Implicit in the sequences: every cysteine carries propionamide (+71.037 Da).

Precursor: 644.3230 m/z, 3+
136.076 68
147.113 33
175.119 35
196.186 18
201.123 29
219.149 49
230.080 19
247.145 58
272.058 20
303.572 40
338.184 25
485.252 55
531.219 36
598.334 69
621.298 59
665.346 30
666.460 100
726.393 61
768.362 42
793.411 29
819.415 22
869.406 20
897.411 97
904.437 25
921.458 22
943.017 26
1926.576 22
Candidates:
#1 RFSTEFELQQLEEFK, probability 0.99
Modified residues: none; Chemical formula: C88H131N21O28; Monoisotopic mass: 1929.9472 Da; Matched intensity: 30%; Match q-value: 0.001; Source protein: Aminopeptidase N (ANPEP, P79098); Neutral mass: 1929.947 Da; Stretches of unproven order: R1-E5, L11-F14
Identified fragments:
136.076 68 n/a
147.113 33 y1
175.119 35 n/a
196.186 18 n/a
201.123 29 n/a
219.149 49 n/a
230.080 19 n/a
247.145 58 n/a
272.058 20 n/a
303.572 40 n/a
338.184 25 n/a
485.252 55 n/a
531.219 36 n/a
598.334 69 n/a
621.298 59 b5
665.346 30 y5
666.460 100 n/a
726.393 61 n/a
768.362 42 b6
793.411 29 y6
819.415 22 n/a
869.406 20 n/a
897.411 97 b7
904.437 25 y7-NH3
921.458 22 y7
943.017 26 n/a
1926.576 22 n/a

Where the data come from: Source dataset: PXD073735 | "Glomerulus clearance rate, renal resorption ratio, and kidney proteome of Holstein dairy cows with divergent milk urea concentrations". The biological material was derived from Bos taurus. Experimental condition: strain: German Holstein; material: kidney cortex and medulla; medium: total mixed ration, 15% crude protein. Protease for the digest: trypsin. Tandem mass spectra were obtained on Q Exactive HF.